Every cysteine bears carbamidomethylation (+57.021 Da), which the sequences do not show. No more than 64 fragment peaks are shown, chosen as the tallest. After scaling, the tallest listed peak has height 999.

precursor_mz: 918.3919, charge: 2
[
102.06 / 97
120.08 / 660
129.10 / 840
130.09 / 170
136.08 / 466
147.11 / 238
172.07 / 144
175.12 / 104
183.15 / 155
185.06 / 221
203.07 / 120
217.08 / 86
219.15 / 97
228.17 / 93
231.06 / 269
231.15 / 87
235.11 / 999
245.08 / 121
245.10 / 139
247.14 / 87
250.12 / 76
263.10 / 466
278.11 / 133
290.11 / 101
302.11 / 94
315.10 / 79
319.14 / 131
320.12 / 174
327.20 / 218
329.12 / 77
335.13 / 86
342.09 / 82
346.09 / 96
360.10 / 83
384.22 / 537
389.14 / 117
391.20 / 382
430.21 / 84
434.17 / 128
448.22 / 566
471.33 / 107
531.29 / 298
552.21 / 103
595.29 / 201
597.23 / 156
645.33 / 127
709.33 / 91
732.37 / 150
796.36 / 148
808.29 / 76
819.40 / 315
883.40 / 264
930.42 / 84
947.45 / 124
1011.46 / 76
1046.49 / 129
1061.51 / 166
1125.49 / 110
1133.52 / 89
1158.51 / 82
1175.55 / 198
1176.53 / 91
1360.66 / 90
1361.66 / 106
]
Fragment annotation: a2 (235.11), y1-18 (129.10), immonium F (120.08), y4 (448.22), y4-64 (384.22), b2 (263.10), immonium Y (136.08), y3 (391.20), y8-64 (819.40), y5-64 (531.29), y8 (883.40), y1 (147.11), y3-64 (327.20), y5 (595.29), b3 (320.12), y1-17 (130.09), b5 (597.23), y7-64 (732.37), y7 (796.36), internal GN (172.07), internal NY (278.11), internal FGN (319.14), b4 (434.17), y6-64 (645.33), y10 (1125.49), b3-18 (302.11), y6 (709.33), internal GNY (335.13), y4-18 (430.21), b7-17 (808.29), y9 (1011.46), internal NY-28 (250.12)
Top hit: DFGNYNNQSSNFGPM[+15.9949]K
Certainty: high
PTMs: oxidation on M15 | Theoretical neutral mass: 1834.7581 Da | Mass error: +6.1 ppm | Share of listed intensity explained: 70% | Backbone bonds with an ion: 13 of 15 | Stretches of unproven order: D1-F2, P14-M15

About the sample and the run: Origin (species): Homo sapiens. Sample details: strain: primary human umbilical vein endothelial cells (HUVEC); material: cells; extract: nuclear protein fraction; treatment: untreated control; method: Q Exactive, data-dependent label-free. Frag. method: HCD.